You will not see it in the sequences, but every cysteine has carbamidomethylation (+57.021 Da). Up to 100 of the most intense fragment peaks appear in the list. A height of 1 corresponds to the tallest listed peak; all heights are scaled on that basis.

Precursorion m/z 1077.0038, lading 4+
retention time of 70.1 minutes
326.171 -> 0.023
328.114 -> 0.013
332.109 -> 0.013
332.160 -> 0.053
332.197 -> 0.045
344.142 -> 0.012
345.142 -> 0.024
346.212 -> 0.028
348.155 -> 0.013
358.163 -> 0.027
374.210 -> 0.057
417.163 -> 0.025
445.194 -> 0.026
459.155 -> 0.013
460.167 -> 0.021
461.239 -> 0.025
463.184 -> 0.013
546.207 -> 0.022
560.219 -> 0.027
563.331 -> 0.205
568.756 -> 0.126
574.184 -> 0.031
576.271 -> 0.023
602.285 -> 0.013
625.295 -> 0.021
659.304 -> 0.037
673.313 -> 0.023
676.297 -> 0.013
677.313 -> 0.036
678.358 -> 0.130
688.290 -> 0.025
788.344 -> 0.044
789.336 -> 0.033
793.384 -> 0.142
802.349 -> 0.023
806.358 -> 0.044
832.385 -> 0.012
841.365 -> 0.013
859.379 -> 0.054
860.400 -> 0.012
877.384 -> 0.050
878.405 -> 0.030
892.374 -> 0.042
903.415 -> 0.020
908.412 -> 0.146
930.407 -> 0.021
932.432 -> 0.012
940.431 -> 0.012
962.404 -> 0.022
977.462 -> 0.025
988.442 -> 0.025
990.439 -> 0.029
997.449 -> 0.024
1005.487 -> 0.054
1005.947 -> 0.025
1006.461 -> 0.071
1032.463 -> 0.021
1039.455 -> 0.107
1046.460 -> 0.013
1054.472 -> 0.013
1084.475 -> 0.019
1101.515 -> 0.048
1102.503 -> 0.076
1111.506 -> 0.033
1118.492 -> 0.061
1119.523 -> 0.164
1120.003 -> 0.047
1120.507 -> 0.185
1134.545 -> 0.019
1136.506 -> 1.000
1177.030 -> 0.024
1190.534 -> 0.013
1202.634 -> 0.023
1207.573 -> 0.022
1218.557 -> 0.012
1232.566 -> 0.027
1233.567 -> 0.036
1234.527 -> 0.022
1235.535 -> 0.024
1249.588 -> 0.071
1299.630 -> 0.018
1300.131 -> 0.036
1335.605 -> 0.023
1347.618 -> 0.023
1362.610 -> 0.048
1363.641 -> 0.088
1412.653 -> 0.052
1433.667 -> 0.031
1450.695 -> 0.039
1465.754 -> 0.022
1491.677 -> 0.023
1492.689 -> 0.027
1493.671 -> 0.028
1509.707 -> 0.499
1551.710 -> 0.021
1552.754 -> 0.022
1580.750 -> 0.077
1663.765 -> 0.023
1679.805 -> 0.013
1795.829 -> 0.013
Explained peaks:
563.331,y4
678.358,y5
793.384,y6
908.412,y7
1039.455,y8
1136.506,y9
568.756,y9++
1249.588,y10
625.295,y10++
1412.653,y11
1509.707,y12
1580.750,y13
977.462,y16++
332.197,b3
461.239,b4
576.271,b5
677.313,b6
806.358,b7
877.384,b8
1005.487,b9
1119.523,b10
1363.641,b12
1450.695,b13
1551.710,b14
1679.805,b15
1005.947,b18++
1120.003,b20++
1118.492,y9-H2O
1232.566,y10-NH3
1491.677,y12-H2O
1492.689,y12-NH3
659.304,b6-H2O
788.344,b7-H2O
859.379,b8-H2O
1101.515,b10-H2O
1102.503,b10-NH3
1433.667,b13-NH3
997.449,b18-NH3++
1111.506,b20-NH3++
332.109,internal DTD
332.160,internal PFS
345.142,internal TQD
348.155,internal FAE
358.163,internal DLE
374.210,internal PYI
417.163,internal AEDT
445.194,internal DTDL
459.155,internal PMDD
460.167,internal QDTD
463.184,internal FAED
574.184,internal PMDDD
676.297,internal PFSTQD
1233.567,y10-NH3 M+1
Best candidate: LFAEDTEAKNPFSTQDTDLDLEMLAPYIPMDDDFQLR, 99%
PTMs: none; Formula: C190H286N44O66S2; Share of listed intensity explained: 77%; Bond coverage: 25 of 36; Observed mass: 4303.986 Da; Stretches of unproven order: L1-A3, P11-F12, D16-D18, L19-D20, E22-L24, F34-R37

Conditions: Sampled organism(s): Homo sapiens. Conditions of this sample: material: in vitro kinase reaction (recombinant GST-HIF1a); treatment: kinase: PLK1 K82R (kinase-dead control). Peptides were generated by digestion with trypsin. The measurements used Q Exactive as the mass spectrometer and HCD for fragmentation.